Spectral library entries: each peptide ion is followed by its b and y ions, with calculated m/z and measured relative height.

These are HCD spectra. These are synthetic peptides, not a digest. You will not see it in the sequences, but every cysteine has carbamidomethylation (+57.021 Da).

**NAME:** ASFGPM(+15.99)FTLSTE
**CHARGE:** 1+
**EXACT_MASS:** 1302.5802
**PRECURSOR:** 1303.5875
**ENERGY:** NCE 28
m/z          rel. int.    annotation
148.060      1.1          y1+
249.108      1.1          y2+
336.140      6.9          y3+
363.166      10.3         b4+
460.219      5.7          b5+
607.254      65.5         b6+
754.323      70.1         b7+
844.376      23.0         y7+
855.371      66.7         b8+
941.428      100.0        y8+
968.455      73.6         b9+
998.450      55.2         y9+
1055.487     31.0         b10+
1145.518     40.2         y10+
1156.534     8.0          b11+
1232.550     3.4          y11+
$$$$

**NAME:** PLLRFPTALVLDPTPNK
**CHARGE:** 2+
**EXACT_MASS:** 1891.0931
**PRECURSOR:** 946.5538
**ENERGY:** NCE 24
m/z          rel. int.    annotation
358.208      33.0         y3+
459.256      1.0          y4+
480.329      3.0          b4+
556.309      100.0        y5+
627.398      1.0          b5+
671.336      6.0          y6+
873.501      2.0          b16++
883.488      2.0          y8+
1009.619     3.0          b9+
1108.688     3.0          b10+
1221.772     5.0          b11+
1265.710     2.0          y12+
1336.799     69.0         b12+
1412.778     1.0          y13+
1534.899     9.0          b14+
$$$$

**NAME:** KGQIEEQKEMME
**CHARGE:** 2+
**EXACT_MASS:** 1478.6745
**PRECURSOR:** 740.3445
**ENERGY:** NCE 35
m/z          rel. int.    annotation
148.060      44.3         y1+
186.124      21.3         b2+
279.101      100.0        y2+
314.182      39.4         b3+
410.141      16.4         y3+
427.266      45.9         b4+
471.256      6.6          b8++
535.777      85.3         b9++
539.184      3.3          y4+
556.309      39.4         b5+
601.298      57.4         b10++
666.818      11.5         b11++
667.279      27.9         y5+
685.352      42.6         b6+
813.410      70.5         b7+
941.505      36.1         b8+
1070.548     21.3         b9+
1166.507     6.6          y9+
1201.588     18.0         b10+
1351.587     6.6          y11+
$$$$

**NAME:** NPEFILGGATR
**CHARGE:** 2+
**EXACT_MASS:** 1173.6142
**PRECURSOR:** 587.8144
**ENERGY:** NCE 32
m/z          rel. int.    annotation
175.119      5.0          y1+
212.103      32.0         b2+
276.167      3.0          y2+
341.146      26.0         b3+
347.204      2.0          y3+
404.225      11.0         y4+
461.247      80.0         y5+
488.214      15.0         b4+
530.793      18.0         y10++
574.331      100.0        y6+
601.298      7.0          b5+
687.415      62.0         y7+
834.483      80.0         y8+
963.526      24.0         y9+
1060.579     2.0          y10+
$$$$

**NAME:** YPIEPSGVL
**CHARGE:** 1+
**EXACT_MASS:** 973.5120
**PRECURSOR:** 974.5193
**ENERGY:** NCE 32
m/z          rel. int.    annotation
132.102      2.0          y1+
231.170      3.0          y2+
261.123      26.0         b2+
374.207      16.0         b3+
375.224      3.0          y4+
472.277      100.0        y5+
503.250      65.0         b4+
600.303      4.0          b5+
601.319      9.0          y6+
687.335      6.0          b6+
744.356      9.0          b7+
811.456      10.0         y8+
843.425      15.0         b8+
$$$$

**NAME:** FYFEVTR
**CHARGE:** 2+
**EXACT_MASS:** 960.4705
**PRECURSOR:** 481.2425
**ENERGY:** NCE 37
m/z          rel. int.    annotation
175.119      22.0         y1+
276.167      6.0          y2+
311.139      8.0          b2+
375.235      22.0         y3+
504.278      28.0         y4+
651.346      100.0        y5+
814.409      24.0         y6+
$$$$

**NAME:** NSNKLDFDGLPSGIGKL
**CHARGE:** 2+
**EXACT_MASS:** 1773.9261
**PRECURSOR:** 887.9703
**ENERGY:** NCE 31
m/z          rel. int.    annotation
202.082      23.0         b2+
260.197      14.0         y2+
316.125      7.0          b3+
317.218      42.0         y3+
430.302      9.0          y4+
444.220      9.0          b4+
487.324      9.0          y5+
557.304      26.0         b5+
574.356      9.0          y6+
671.409      100.0        y7+
673.323      5.0          b13++
787.433      15.0         y15++
819.400      6.0          b7+
841.514      23.0         y9+
934.427      12.0         b8+
956.541      15.0         y10+
1103.609     15.0         y11+
1104.532     33.0         b10+
1218.636     24.0         y12+
1331.721     20.0         y13+
1458.722     6.0          b14+
$$$$